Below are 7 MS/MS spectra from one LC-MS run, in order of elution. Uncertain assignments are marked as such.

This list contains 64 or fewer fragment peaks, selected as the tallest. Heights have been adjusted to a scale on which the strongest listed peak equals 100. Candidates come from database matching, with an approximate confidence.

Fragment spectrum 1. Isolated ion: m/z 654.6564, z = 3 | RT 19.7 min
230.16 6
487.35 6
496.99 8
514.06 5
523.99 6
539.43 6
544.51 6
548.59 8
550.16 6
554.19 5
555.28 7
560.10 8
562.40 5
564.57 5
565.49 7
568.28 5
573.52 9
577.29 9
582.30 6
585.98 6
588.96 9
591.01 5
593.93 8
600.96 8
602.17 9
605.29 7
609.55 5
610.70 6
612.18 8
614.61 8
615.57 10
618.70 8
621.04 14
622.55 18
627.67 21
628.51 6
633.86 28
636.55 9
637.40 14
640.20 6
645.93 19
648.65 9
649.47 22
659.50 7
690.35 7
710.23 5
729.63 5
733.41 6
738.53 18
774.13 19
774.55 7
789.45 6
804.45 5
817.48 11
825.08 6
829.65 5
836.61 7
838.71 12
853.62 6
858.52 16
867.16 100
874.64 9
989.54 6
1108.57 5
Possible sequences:
1) TKGEAGTGDVNQAVHH(cam)QR, probability 50%
2) TKGEAGTGDVNQAVH(cam)HQR, probability 20%
3) another sequence or form, probability 30%
Too few site-determining ions to place the modification firmly.
Assigned peaks for the first candidate:
y16++ 867.16
y14++ 774.13
y13++ 738.53
y17+++ 621.04
y15++ 838.71
b13++ 615.57
y9++ 573.52
precursor-H2O+++ 648.65
y3 496.99

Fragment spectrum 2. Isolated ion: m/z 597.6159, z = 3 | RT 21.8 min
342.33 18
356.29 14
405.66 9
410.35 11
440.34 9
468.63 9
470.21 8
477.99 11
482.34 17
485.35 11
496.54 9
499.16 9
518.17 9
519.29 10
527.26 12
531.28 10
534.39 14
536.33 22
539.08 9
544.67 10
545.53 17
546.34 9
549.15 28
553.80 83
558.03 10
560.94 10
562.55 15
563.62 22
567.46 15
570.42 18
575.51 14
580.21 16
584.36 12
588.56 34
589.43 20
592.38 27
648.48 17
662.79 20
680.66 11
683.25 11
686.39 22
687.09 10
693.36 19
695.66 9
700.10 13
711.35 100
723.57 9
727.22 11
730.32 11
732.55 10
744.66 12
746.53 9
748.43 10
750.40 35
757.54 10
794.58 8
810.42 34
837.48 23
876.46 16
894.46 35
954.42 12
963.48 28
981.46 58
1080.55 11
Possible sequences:
1) M(ox)GH(cam)AGAIVSGSGTGTAESK, probability 45%
2) (cam)-M(ox)GHAGAIVSGSGTGTAESK, probability 25%
3) another sequence or form, probability 30%
Too few site-determining ions to place the modification firmly.
Assigned peaks for the first candidate:
b7 711.35
y11 981.46
y8 750.40
y10 894.46
y13-H2O++ 588.56
b8 810.42
y6 592.38
y9 837.48
y7 693.36
b7++ 356.29
b5 527.26
b10 954.42
y12 1080.55
b10++ 477.99
b4 470.21

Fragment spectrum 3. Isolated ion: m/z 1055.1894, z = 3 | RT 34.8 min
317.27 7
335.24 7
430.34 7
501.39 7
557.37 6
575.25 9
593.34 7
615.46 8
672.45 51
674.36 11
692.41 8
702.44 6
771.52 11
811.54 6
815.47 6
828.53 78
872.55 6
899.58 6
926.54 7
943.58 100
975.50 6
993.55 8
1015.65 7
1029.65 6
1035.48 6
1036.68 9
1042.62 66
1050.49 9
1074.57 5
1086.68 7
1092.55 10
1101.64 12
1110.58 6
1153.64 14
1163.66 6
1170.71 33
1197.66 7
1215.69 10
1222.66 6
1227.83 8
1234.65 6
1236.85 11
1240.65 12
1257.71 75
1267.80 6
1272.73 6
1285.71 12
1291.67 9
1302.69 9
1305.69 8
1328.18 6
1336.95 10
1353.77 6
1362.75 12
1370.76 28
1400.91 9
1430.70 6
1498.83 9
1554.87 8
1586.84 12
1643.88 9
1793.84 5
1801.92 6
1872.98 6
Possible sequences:
1) AAGYETVED(cam)VKAASQSELSQVDGVGNALAAR, probability 40%
2) AAGYETVE(cam)DVKAASQSELSQVDGVGNALAAR, probability 30%
3) another sequence or form, probability 30%
Too few site-determining ions to place the modification firmly.
Assigned peaks for the first candidate:
y10 943.58
y9 828.53
y13 1257.71
y11 1042.62
y7 672.45
y12 1170.71
y14 1370.76
y12-NH3 1153.64
b13 1362.75
y13-NH3 1240.65
y16 1586.84
y24++ 1236.85
y8 771.52
b7-H2O 674.36
y26++ 1336.95
b10 1092.55
b12 1291.67
b6-H2O 575.25
y21++ 1036.68
y24-H2O++ 1227.83
y6 615.46
b9 993.55
b7 692.41
a4 335.24
y5 501.39
y4 430.34
b6 593.34
y10-NH3 926.54
y3 317.27
y18 1801.92
b9-H2O 975.50
y9-NH3 811.54
y14-NH3 1353.77
y19 1872.98
b10-H2O 1074.57
b17 1793.84

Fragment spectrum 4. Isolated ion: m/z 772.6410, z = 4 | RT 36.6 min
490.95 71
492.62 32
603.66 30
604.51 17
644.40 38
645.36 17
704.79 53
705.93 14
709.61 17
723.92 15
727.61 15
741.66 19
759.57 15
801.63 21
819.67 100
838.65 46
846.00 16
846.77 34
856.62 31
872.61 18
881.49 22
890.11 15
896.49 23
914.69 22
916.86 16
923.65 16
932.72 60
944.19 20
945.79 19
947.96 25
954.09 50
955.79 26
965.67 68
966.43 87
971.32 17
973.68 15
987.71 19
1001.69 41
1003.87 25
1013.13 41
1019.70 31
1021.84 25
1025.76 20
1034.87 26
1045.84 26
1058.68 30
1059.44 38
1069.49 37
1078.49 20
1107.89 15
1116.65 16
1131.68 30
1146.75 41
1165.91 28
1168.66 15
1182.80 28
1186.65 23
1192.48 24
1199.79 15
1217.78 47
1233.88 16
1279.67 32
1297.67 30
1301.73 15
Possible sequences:
1) EVEQKLEYYDVDETKATILDTLSVER isolated at M+1, probability 99%
Assigned peaks:
y7 819.67
y8 932.72
y6 704.79
y11 1217.78
b7-H2O 838.65
b8-H2O 1001.69
y10 1146.75
b8 1019.70
b7 856.62
y5 603.66
b10 1297.67
b9 1182.80
y18++ 1034.87
y9 1045.84
b17++ 1021.84
b20++ 1192.48
y8-H2O 914.69
y7-H2O 801.63
b18++ 1078.49
b6-H2O 709.61
b16++ 971.32
b21-H2O++ 1233.88
y15++ 846.00
y11-H2O 1199.79
b6 727.61
y6 isotope 705.93

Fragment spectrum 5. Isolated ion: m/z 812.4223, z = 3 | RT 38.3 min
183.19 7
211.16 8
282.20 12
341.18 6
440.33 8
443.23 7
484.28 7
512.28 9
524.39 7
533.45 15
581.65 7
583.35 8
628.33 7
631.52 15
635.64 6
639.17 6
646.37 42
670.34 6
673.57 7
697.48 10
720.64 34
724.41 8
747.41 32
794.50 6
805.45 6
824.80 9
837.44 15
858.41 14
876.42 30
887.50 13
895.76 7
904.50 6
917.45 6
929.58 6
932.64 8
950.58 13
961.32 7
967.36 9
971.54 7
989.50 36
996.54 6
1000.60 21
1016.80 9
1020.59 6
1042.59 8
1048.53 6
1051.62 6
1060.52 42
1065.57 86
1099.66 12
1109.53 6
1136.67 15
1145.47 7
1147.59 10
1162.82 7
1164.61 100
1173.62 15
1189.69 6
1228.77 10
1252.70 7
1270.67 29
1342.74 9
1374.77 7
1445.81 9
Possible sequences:
1) FLNHPDLIDVPLALETPTEDGK isolated at M+1, probability 99%
Assigned peaks:
b10 1164.61
b9 1065.57
y6 646.37
y10 1060.52
y9 989.50
y7 747.41
y8 876.42
y12 1270.67
b9++ 533.45
b11++ 631.52
a10 1136.67
b7 837.44
y11 1173.62
y8-H2O 858.41
b8 950.58
b10-NH3 1147.59
b13 1445.81
b4 512.28
y10-H2O 1042.59
b6 724.41
y9-H2O 971.54
a4 484.28
y12-H2O 1252.70
y6-H2O 628.33
b12 1374.77
y17-H2O++ 904.50
b9-NH3 1048.53

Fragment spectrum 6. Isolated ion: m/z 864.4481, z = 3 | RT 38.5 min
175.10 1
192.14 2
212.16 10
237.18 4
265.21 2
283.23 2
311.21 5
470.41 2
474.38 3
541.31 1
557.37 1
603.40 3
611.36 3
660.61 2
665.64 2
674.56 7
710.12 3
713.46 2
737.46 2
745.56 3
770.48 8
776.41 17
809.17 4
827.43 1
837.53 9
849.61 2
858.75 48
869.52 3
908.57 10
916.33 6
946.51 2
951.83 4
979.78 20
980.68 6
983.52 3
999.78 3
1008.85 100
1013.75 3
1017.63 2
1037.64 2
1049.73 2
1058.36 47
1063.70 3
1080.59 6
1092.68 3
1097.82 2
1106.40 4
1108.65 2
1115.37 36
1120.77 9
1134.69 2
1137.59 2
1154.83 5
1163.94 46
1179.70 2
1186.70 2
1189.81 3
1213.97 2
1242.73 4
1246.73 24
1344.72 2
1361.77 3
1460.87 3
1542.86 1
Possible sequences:
1) YTPNVGGADVRVDGPLAAYAESLVR isolated at M+1, probability 99%
Assigned peaks:
y20++ 1008.85
y16++ 858.75
y21++ 1058.36
y23++ 1163.94
y22++ 1115.37
y12 1246.73
y9 or y19++ 979.78
y23+++ 776.41
y8 908.57
y7 837.53
y6 674.56
y17++ 916.33
y23-H2O++ 1154.83
y18++ 951.83
y15++ 809.17
a2 237.18
y20-H2O++ 999.78
y13 1361.77
y4 474.38
y5 603.40
y10 1092.68
y11 1189.81
y14 1460.87
b2 265.21
b13 1344.72

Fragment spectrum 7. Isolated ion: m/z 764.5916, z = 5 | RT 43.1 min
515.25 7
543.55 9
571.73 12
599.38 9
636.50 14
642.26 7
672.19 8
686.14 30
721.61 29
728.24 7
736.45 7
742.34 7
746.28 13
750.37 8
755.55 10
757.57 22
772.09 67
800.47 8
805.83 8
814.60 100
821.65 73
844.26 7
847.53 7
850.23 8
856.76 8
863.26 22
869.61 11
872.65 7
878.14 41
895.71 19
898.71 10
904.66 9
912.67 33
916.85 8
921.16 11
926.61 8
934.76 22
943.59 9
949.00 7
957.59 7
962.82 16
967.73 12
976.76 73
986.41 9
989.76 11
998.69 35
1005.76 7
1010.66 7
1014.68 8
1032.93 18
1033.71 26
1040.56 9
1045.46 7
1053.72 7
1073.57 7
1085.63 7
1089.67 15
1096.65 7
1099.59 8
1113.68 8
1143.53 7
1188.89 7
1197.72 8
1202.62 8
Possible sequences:
1) DAFDIIHERTEE(cam)NPVQILVTAVENAAPREETVR, probability 20%
2) DAFDIIHERTE(cam)ENPVQILVTAVENAAPREETVR, probability 20%
3) DAFDIIH(cam)ERTEENPVQILVTAVENAAPREETVR, probability 10%
4) DAFD(cam)IIHERTEENPVQILVTAVENAAPREETVR, probability 5%
5) another sequence or form, probability 45%
Too few site-determining ions to place the modification firmly.
Assigned peaks for the first candidate:
b13++ 814.60
b16++ 976.76
y15++ 821.65
y14++ 772.09
y16++ 878.14
y18++ 998.69
b15++ 912.67
y12++ 686.14
y13++ 721.61
b12++ 757.57
y17++ 934.76
b17++ 1032.93
b18++ 1089.67
y11++ 636.50
b22+++ 850.23
y8 957.59
y20++ 1096.65

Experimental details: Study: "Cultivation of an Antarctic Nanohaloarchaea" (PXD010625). Sample conditions: run type: fraction series; organism: Candidatus Nanohaloarchaeum antarcticus with Halorubrum lacusprofundi (enrichment co-culture); material: cells (whole cell protein extract); extract: SDS-PAGE gel slice, in-gel trypsin digest; fraction: gel slice below 52 kDa. Digestion: trypsin. Instrument = Orbitrap Fusion Lumos. MS2 resolution: low (0.5 m/z tolerance).